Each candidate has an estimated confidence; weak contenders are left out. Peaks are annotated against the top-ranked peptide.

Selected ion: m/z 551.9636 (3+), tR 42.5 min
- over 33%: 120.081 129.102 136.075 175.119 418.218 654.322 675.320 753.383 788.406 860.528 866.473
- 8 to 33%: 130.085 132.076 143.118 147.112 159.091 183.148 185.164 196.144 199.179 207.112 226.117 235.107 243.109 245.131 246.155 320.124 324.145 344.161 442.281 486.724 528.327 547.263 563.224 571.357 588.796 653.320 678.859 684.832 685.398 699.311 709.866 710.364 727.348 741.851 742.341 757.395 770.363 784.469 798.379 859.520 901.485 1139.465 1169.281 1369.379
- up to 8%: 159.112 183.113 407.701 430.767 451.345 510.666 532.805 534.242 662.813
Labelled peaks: 143.118 -> a2, 159.091 -> imm W, 175.119 -> y1, 418.218 -> y3, 547.263 -> y4, 654.322 -> b6, 675.320 -> y5, 753.383 -> b7, 788.406 -> y6, 866.473 -> b8, 901.485 -> y7
Assignment: AVRDPDVLLQEGWR - 99%
Modified residues: none
Molecular formula: C73H116N22O22
Calculated monoisotopic mass: 1652.8635 Da
Error: +3.3 ppm
Explained intensity: 34%
Backbone bonds with an ion: 7 of 13
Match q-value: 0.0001
From protein: Peptidase M16 inactive domain-containing protein (TGGT1_227948, S7W5W7)
Residues: 334-347
Organism: Toxoplasma gondii
Neutral mass: 1652.869 Da
Order not fixed by the main ion series: A1-D6, G12-W13

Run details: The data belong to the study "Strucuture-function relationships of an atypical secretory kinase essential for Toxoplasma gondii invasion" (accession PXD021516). The biological material was derived from Toxoplasma gondii GT1. RON4 immunoprecipitate run into SDS-PAGE gel, in-gel trypsin digestion, nanoLC (Easy nLC 1000, C18) on Q Exactive Plus Orbitrap. Enzyme used for proteolysis: trypsin. Instrument | Q Exactive Plus.